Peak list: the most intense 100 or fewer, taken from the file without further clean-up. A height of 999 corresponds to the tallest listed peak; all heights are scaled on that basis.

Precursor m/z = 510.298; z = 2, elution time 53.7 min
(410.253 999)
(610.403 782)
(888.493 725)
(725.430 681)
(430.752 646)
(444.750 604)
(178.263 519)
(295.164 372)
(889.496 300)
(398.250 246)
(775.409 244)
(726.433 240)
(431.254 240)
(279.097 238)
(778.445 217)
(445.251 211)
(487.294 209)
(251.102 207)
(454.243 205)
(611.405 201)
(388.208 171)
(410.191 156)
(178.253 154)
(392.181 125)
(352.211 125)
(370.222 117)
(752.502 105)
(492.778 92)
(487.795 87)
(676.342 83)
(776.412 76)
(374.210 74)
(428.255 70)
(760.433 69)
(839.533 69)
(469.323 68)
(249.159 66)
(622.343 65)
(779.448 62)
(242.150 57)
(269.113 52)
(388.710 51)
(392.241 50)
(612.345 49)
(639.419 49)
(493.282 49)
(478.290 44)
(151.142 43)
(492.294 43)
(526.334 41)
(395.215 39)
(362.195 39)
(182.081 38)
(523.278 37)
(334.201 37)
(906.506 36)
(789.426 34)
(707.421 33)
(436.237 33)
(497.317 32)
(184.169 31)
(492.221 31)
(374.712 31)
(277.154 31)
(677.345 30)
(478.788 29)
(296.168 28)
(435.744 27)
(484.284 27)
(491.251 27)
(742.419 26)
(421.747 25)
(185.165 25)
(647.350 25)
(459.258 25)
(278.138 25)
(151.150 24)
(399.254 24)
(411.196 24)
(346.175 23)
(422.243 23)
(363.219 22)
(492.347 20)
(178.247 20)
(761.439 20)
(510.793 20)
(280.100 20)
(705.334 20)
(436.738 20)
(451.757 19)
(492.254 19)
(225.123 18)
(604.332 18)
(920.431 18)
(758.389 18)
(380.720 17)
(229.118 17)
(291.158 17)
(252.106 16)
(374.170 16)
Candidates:
#1 LQRVIDYI 0.99
Modified residues: none; Calculated monoisotopic mass: 1018.5811 Da; Cleavages seen: 7 of 7; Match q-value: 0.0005; Protein's organism: Homo sapiens
Labelled peaks:
610.403	b5
888.493	b7
725.430	b6
444.750	b7++
295.164	y2
889.496	b7 isotope
398.250	b3
726.433	b6 isotope
279.097	internal DY
778.445	y6
445.251	b7++ isotope
251.102	internal DY-CO
611.405	b5 isotope
410.191	y3
392.181	y3-H2O
760.433	y6-H2O
469.323	a4
622.343	y5
779.448	y6 isotope
242.150	b2
523.278	y4
906.506	y7
707.421	b6-H2O
436.237	b7-NH3++
497.317	b4
277.154	y2-H2O
296.168	y2 isotope
435.744	b7-H2O++
484.284	internal RVID
491.251	internal VIDY
399.254	b3 isotope
411.196	y3 isotope
363.219	b6++
761.439	y6-H2O isotope
280.100	internal DY isotope
436.738	b7-NH3++ isotope
225.123	b2-NH3
604.332	y5-H2O
380.720	y6-H2O++
229.118	internal ID
252.106	internal DY-CO isotope

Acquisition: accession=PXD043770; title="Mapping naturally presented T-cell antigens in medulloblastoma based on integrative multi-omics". Sample source (organism): Homo sapiens. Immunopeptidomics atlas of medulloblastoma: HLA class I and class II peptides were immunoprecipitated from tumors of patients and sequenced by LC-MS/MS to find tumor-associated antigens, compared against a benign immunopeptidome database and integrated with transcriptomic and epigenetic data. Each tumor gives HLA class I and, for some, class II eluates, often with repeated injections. Sample details: material: brain tumor tissue; clinical group: medulloblastoma; extract: HLA class I immunoprecipitation (W6/32). The samples were not digested with a protease. The fragmentation method was CID, and the measurements were made on Orbitrap Fusion Lumos.